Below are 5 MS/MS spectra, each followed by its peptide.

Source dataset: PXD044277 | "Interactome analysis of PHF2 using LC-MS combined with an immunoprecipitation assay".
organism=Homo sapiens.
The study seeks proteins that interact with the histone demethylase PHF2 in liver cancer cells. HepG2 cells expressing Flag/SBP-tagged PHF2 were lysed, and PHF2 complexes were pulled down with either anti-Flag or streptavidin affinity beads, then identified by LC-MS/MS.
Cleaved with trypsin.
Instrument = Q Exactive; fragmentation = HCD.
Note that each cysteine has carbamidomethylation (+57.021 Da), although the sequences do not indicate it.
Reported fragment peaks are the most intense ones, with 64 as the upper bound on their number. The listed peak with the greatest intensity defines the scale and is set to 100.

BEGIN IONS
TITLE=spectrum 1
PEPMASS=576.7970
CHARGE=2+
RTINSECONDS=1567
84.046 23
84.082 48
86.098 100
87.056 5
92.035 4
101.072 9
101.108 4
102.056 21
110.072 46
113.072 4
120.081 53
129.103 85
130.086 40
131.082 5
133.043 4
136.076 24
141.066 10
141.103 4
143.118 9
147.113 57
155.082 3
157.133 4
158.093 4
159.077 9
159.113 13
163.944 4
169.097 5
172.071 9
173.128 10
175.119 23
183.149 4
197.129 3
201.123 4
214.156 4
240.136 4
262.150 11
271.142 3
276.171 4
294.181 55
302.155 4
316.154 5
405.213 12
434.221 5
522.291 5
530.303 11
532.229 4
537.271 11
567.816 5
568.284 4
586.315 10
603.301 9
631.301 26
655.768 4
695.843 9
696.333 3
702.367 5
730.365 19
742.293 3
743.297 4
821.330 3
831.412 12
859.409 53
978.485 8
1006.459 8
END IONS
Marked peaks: 147.113 y1 +K; 294.181 y2 +F; 522.291 y4 +VE; 532.229 b5; 631.301 b6 +V; 316.154 b6++; 730.365 b7 +V; 859.409 b8 +E; 129.103 y1-H2O; 130.086 y1-NH3; 276.171 y2-H2O; 405.213 y3-H2O; 603.301 a6; 702.367 a7; 831.412 a8; 568.284 precursor-NH3++; 84.046 imm. E-H2O; 84.082 imm. K-NH3; 101.108 imm. K; 102.056 imm. E; 120.081 imm. F; 133.043 imm. C(cam)
Proposed peptides: {"SRGCAVVEFK": "very strong, 99%"}
Modifications: only the fixed ones
Elemental formula: C49H81N15O15S
Protein match: Heterogeneous nuclear ribonucleoprotein M (HNRNPM, P52272)
Observed mass: 1151.579 Da

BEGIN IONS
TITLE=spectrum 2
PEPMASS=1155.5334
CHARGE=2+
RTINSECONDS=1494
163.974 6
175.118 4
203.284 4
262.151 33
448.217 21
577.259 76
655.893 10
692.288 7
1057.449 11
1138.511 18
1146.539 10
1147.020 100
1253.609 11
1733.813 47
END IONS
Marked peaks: 175.118 y1 +R; 262.151 y2 +S; 448.217 y4 +GE; 577.259 y5 +E; 692.288 y6 +D; 1057.449 y9 +HVE; 1253.609 b11; 1733.813 b15; 1146.539 precursor-H2O++; 1147.020 precursor-NH3++
Proposed peptides: {"RVSALNSVHCEHVEDEGESR": "strong, 90%"}
Modifications: only the fixed ones
Elemental formula: C92H148N32O36S
Protein match: Acetyl-CoA carboxylase 1 (ACACA, Q13085)
Observed mass: 2309.052 Da

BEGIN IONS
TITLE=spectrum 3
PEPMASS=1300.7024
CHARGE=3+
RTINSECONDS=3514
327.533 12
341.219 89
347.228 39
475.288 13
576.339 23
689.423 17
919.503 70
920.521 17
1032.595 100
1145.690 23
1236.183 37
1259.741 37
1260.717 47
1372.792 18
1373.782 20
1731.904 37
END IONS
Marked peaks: 347.228 y3 +LSK; 475.288 y4 +Q; 576.339 y5 +T; 689.423 y6 +L; 919.503 y8 +TE; 1032.595 y9 +L; 1145.690 y10 +I; 1259.741 y11 +N; 1372.792 y12 +L; 341.219 b3 +NLL
Proposed peptides: {"NLLVTM(ox)LIDQLCGRDPTLTDELLNILTELTQLSK": "strong, 90%"}
Modifications: oxidation on M6
Elemental formula: C169H291N43O57S2
Protein match: Acetyl-CoA carboxylase 1 (ACACA, Q13085)
Observed mass: 3899.085 Da

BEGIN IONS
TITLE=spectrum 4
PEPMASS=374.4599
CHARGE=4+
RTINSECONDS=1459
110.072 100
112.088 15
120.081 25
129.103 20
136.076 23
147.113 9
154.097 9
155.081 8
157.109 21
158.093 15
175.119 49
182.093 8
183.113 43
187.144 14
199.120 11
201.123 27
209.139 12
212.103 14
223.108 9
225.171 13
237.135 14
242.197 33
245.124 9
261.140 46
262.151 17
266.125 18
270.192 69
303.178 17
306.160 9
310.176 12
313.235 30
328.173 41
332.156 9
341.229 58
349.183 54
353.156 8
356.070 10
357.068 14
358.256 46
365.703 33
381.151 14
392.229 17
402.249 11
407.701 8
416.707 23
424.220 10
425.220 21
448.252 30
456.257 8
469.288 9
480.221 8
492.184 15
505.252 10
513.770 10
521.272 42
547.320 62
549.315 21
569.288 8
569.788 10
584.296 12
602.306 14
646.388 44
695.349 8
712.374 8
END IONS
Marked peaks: 175.119 y1 +R; 262.151 y2 +S; 349.183 y3 +S; 448.252 y4 +V; 547.320 y5 +V; 646.388 y6 +V; 392.229 y7++ +H; 456.257 y9++ +GA; 513.770 y10++ +D; 270.192 b2 +RL; 341.229 b3 +A; 469.288 b4 +Q; 712.374 b7 +DGA; 425.220 b8++ +H; 157.109 y1-H2O; 158.093 y1-NH3; 245.124 y2-NH3; 332.156 y3-NH3; 505.252 y10-NH3++; 569.288 y11-NH3++; 695.349 b7-NH3; 416.707 b8-NH3++; 242.197 a2; 313.235 a3; 209.139 HV-CO internal; 237.135 HV internal; 266.125 GAH internal; 381.151 DGAH internal; 110.072 imm. H; 112.088 imm. R-NH3; 569.788 y11-NH3++ M+1
Proposed peptides: {"RLAQDGAHVVVSSR": "very strong, 99%"}
Modifications: none
Elemental formula: C62H107N23O20
Protein match: Dehydrogenase/reductase SDR family member 4 (DHRS4, Q9BTZ2)
Observed mass: 1493.810 Da

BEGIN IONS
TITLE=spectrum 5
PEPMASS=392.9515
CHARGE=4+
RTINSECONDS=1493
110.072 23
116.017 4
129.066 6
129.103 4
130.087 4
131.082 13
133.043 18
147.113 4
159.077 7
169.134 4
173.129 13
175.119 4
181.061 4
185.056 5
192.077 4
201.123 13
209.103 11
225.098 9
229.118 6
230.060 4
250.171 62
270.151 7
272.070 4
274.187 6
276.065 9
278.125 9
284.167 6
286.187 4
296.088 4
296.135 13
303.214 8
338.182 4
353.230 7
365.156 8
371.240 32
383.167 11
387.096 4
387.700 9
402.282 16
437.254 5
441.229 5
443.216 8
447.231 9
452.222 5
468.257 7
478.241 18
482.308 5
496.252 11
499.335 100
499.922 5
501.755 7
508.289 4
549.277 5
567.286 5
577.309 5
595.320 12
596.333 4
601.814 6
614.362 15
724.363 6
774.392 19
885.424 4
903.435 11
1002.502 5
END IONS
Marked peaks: 147.113 y1 +K; 303.214 y2 +R; 402.282 y3 +V; 499.335 y4 +P; 250.171 y4++; 614.362 y5 +D; 774.392 y6 +C; 387.700 y6++; 903.435 y7 +E; 452.222 y7++; 1002.502 y8 +V; 501.755 y8++; 601.814 y10++ +SI; 447.231 y11+++ +H; 499.922 y13+++ +SA; 159.077 b2 +AS; 567.286 b6; 129.103 y1-H2O; 130.087 y1-NH3; 286.187 y2-NH3; 482.308 y4-NH3; 885.424 y7-H2O; 443.216 y7-H2O++; 549.277 b6-H2O; 131.082 a2; 173.129 SI-CO internal; 201.123 SI internal; 209.103 AH internal; 225.098 HS internal; 229.118 VE internal; 276.065 CD internal; 278.125 SAH-H2O internal; 296.135 SAH internal; 338.182 HSI internal; 353.230 PVR internal; 383.167 SAHS internal; 437.254 HSIV internal; 468.257 DPVR internal; 110.072 imm. H; 133.043 imm. C(cam)
Proposed peptides: {"ASAHSIVECDPVRK": "very strong, 99%"}
Modifications: only the fixed ones
Elemental formula: C65H109N21O22S
Protein match: Kinesin-like protein KIF11 (KIF11, P52732)
Observed mass: 1567.777 Da